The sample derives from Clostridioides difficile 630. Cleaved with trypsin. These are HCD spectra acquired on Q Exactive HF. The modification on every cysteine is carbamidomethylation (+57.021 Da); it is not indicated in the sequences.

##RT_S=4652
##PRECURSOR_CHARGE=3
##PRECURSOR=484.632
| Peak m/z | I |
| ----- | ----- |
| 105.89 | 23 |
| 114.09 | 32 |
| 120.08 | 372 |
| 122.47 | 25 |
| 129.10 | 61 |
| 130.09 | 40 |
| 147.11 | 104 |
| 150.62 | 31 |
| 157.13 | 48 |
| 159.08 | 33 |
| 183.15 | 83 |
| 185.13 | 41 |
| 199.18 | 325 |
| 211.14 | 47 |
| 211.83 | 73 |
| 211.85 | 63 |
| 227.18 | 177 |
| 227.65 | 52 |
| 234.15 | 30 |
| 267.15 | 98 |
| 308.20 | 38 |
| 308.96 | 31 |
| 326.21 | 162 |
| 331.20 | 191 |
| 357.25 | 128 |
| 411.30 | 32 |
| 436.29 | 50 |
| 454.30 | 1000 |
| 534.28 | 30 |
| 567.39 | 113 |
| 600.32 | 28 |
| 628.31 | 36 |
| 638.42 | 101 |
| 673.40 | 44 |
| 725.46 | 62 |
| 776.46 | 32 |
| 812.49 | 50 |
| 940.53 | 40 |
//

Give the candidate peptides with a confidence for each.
{"LLIATGASSAIPPIK": "very strong"}

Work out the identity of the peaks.
129.10 [y1-H2O], 130.09 [y1-NH3], 147.11 [y1], 157.13 [internal-IA-CO], 159.08 [internal-TG], 183.15 [internal-IP-CO], 185.13 [internal-IA], 199.18 [a2], 211.14 [internal-IP], 227.18 [b2], 227.65 [y4²⁺], 308.20 [internal-IPP], 357.25 [y3], 411.30 [b4], 436.29 [y4-H2O], 454.30 [y4], 567.39 [y5], 638.42 [y6], 725.46 [y7], 812.49 [y8]

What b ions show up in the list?
b2 and b4.

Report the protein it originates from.
Oxidoreductase, NAD/FAD binding subunit (CD630_01760, Q18CR6), residues 99 to 113.

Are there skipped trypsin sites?
There are none.

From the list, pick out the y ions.
y1, y3, y4, y5, y6, y7 and y8.